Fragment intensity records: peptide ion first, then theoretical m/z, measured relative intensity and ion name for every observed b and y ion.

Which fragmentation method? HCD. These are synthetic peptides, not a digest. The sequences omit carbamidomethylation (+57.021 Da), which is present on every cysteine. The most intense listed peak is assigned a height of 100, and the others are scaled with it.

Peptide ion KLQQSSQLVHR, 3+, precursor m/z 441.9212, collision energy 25
156.5926 <8%> [y2^2]
175.1190 <21%> [y1]
206.1268 <13%> [y3^2]
242.1863 <15%> [b2]
249.6554 <5%> [b4^2]
262.6688 <18%> [y4^2]
293.1714 <4%> [b5^2]
312.1779 <57%> [y2]
326.6981 <9%> [y5^2]
336.6874 <2%> [b6^2]
370.2141 <9%> [y6^2]
370.2449 <13%> [b3]
400.7167 <7%> [b7^2]
411.2463 <100%> [y3]
413.7301 <10%> [y7^2]
457.2587 <6%> [b8^2]
477.7594 <10%> [y8^2]
498.3035 <13%> [b4]
524.3303 <89%> [y4]
541.7887 <15%> [y9^2]
575.3224 <2%> [b10^2]
585.3355 <16%> [b5]
598.3307 <35%> [y10^2]
652.3889 <28%> [y5]
672.3675 <17%> [b6]
739.4210 <9%> [y6]
800.4261 <47%> [b7]
826.4530 <4%> [y7]
913.5101 <18%> [b8]
954.5115 <6%> [y8]
1012.5786 <6%> [b9]

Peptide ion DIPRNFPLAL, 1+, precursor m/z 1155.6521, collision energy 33
316.2231 <1%> [y3]
413.2758 <12%> [y4]
482.2722 <9%> [b4]
560.3442 <3%> [y5]
596.3151 <7%> [b5]
743.3835 <7%> [b6]
830.4883 <2%> [y7]
927.5411 <32%> [y8]
953.5203 <3%> [b8]
1024.5575 <4%> [b9]
1040.6251 <100%> [y9]

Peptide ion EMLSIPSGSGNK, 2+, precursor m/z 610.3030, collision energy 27
147.1128 <1%> [y1]
261.0904 <18%> [b2]
261.1557 <1%> [y2]
318.1772 <1%> [y3]
323.6614 <4%> [y7^2]
374.1744 <5%> [b3]
380.2034 <1%> [y8^2]
405.2092 <1%> [y4]
461.2065 <5%> [b4]
462.2307 <2%> [y5]
480.2614 <1%> [y10^2]
545.7817 <1%> [y11^2]
549.2627 <3%> [y6]
574.2905 <1%> [b5]
646.3155 <100%> [y7]
759.3995 <10%> [y8]
846.4316 <22%> [y9]
959.5156 <14%> [y10]

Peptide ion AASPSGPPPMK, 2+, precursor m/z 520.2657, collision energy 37
143.0815 <65%> [b2]
147.1128 <71%> [y1]
230.1135 <11%> [b3]
278.1533 <10%> [y2]
285.1594 <6%> [y5^2]
375.2061 <30%> [y3]
405.7126 <55%> [y8^2]
471.2198 <23%> [b6]
472.2588 <68%> [y4]
569.3116 <52%> [y5]
626.3331 <60%> [y6]
713.3651 <100%> [y7]
762.3781 <27%> [b9]
810.4178 <56%> [y8]
897.4499 <11%> [y9]

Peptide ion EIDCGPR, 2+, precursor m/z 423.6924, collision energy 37
175.1190 <100%> [y1]
272.1717 <32%> [y2]
329.1932 <63%> [y3]
489.2238 <75%> [y4]
604.2508 <79%> [y5]

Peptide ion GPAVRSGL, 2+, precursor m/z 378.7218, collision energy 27
132.1019 <3%> [y1]
155.0815 <24%> [b2]
189.1234 <1%> [y2]
226.1186 <8%> [b3]
241.1477 <1%> [b5^2]
276.1554 <1%> [y3]
284.6637 <1%> [b6^2]
301.6847 <1%> [y6^2]
313.1745 <1%> [b7^2]
325.1870 <1%> [b4]
350.2110 <37%> [y7^2]
432.2565 <13%> [y4]
481.2881 <2%> [b5]
531.3250 <34%> [y5]
568.3202 <1%> [b6]
602.3621 <100%> [y6]
625.3416 <3%> [b7]
699.4148 <1%> [y7]

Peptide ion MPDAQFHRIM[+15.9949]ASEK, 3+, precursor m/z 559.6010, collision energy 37
147.1128 <100%> [y1]
276.1554 <15%> [y2]
344.1275 <11%> [b3]
363.1874 <27%> [y3]
434.2245 <22%> [y4]
494.2556 <14%> [y8^2]
567.7899 <17%> [y9^2]
631.8192 <7%> [y10^2]
667.3377 <52%> [y11^2]
724.8512 <57%> [y12^2]
773.3776 <39%> [y13^2]
850.4451 <19%> [y7]
987.5040 <14%> [y8]
1134.5724 <6%> [y9]